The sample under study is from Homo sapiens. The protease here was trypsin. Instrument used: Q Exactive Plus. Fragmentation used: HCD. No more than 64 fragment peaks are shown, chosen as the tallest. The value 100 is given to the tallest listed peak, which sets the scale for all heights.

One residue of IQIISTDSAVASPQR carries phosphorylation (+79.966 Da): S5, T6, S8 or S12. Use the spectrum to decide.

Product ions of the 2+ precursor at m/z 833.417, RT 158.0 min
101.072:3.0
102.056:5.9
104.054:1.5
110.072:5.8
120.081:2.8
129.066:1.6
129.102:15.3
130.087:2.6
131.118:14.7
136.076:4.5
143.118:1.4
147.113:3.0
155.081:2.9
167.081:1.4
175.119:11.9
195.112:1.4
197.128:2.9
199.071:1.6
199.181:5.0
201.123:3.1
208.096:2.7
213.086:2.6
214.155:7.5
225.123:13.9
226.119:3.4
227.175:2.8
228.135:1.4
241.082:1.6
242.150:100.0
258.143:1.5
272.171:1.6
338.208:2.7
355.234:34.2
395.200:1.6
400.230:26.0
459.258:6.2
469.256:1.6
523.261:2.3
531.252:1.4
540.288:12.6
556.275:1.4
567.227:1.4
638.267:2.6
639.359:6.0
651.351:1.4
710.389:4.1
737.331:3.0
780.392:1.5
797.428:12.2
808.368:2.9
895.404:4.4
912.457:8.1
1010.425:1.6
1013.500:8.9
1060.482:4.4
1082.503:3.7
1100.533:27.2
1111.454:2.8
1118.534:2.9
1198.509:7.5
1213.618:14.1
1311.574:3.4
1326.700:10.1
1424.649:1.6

The peptide is IQIISTDSAVAS[Phospho]PQR, with the modification on S12. The site that agrees with y5 at 638.267, y6 at 737.331 and y7 at 808.368 is S12 and not S8. There is a fit between y6 at 737.331, y7 at 808.368 and y8 at 895.404 and S12, and none between y6 at 737.331, y7 at 808.368 and y8 at 895.404 and T6. There is a fit between y6 at 737.331, y7 at 808.368 and y8 at 895.404 and S12, and none between y6 at 737.331, y7 at 808.368 and y8 at 895.404 and S5.

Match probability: 99%
Peaks accounted for:
b2: 242.15
b3: 355.23
y11-H3PO4: 1100.53
y3: 400.23
y12-H3PO4: 1213.62
b2-NH3: 225.12
y5-H3PO4: 540.29
y8-H3PO4: 797.43
y1: 175.12
y13-H3PO4: 1326.70
y10-H3PO4: 1013.50
b9-NH3: 912.46
a2: 214.16
y11: 1198.51
internal II-CO: 199.18
y8: 895.40
y7-H3PO4: 710.39
y12: 1311.57
internal PQ: 226.12
internal IS: 201.12
imm. Q: 101.07
y6: 737.33
y7: 808.37
internal II: 227.18
b3-NH3: 338.21
y5: 638.27
y4-H3PO4: 469.26
y9: 1010.43
internal SAV: 258.14
y4: 567.23